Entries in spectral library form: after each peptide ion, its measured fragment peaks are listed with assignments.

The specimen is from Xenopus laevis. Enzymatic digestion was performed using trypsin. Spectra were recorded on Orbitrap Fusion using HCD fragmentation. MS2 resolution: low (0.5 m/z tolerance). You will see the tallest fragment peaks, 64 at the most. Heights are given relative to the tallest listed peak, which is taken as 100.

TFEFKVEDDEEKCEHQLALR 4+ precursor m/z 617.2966
129.05 70
130.06 10
136.07 11
175.07 18 y1
177.09 9
187.14 10
221.08 100 a2
222.14 16
249.13 35 b2
276.21 12
277.16 15
291.79 18
357.12 5
359.19 19 y3
360.18 8
369.33 13 y6²⁺
378.10 7 b3
397.17 5
417.90 7
446.76 12
472.32 27 y4
473.22 10 y4 M+1
485.42 9 y8²⁺
498.26 7
504.43 12
549.51 10 y9²⁺
551.36 9
553.65 8
572.71 11
592.05 8
600.41 25 y5
613.96 12 y10²⁺
648.17 34 y16³⁺
697.27 30 y17³⁺
733.90 19
734.65 50
737.26 20
740.03 20
789.53 20
793.45 31 y13²⁺
810.25 7
848.68 8
849.52 14
858.08 35 y14²⁺
858.93 20
866.49 11 y7
907.59 38 y15²⁺
908.50 25
969.47 16 y8
970.45 15
971.48 13
972.32 9
1001.41 3
1002.51 5
1005.47 3
1017.99 4
1045.56 5
1097.57 6 y9
1109.55 3 y18²⁺
1116.66 3
1215.45 2
1227.54 4
1228.61 3
1296.50 3
Estimated probability: 0.99

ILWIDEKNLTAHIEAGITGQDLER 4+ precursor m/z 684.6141
129.01 63
136.12 53
159.08 73 imm(W)
175.10 48 y1
187.14 40
199.15 81 a2
201.03 21
221.03 35
227.06 48 b2
258.18 18
272.10 33
298.27 17
321.85 19
341.05 22
355.07 51
355.99 25
358.92 43
398.93 17
400.99 20
402.14 39
413.29 20 b3
417.15 31 y3
429.04 100
430.02 55
515.26 44
532.24 49 y4
560.27 20
579.36 21
592.12 22
598.63 33
641.21 28 b5
656.69 31
660.32 47 y5
669.77 28
715.37 36
716.33 38
717.43 99 y6
718.43 38 y6 M+1
786.32 40
790.51 33
818.21 57 y7
819.45 57
830.07 48
831.22 41
837.44 36 y22³⁺
871.30 31
902.75 45
903.52 64
911.03 35
925.22 21
945.58 21
959.60 34 b17²⁺
1013.45 17
1038.46 22 b19²⁺
1044.50 15
1069.46 16
1071.82 16
1090.61 16
1105.64 24 y20²⁺
1162.97 18
1188.67 25 y11
1189.51 15 y11 M+1
1211.11 14
1280.56 17
Estimated probability: 0.99

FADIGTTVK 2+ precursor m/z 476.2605
120.19 78
129.06 85 y1-H2O
130.04 42
147.10 61 y1
191.04 98 a2
199.08 46
201.16 28 b2-H2O
219.11 49 b2
244.17 17 y5-H2O²⁺
246.10 20 y2
260.04 18
278.12 100
302.87 13
334.03 37 b3
347.18 25 y3
369.13 13
377.24 24
382.43 14
448.40 17
452.25 17
458.24 24
470.23 19
505.26 52 y5
506.32 18 y5 M+1
541.36 13
551.25 13
558.38 10
595.48 18
600.76 10
617.57 9
618.38 35 y6
619.34 15 y6 M+1
663.28 8
697.40 11
708.33 8
716.37 8 y7-NH3
733.33 90 y7
734.26 54 y7 M+1
735.22 7
738.36 7
804.40 43 y8
805.51 32
807.55 6
813.70 7
825.38 5
847.29 5
906.61 2
911.98 3
924.36 3
931.36 2
932.22 2
940.34 4
Estimated probability: 0.99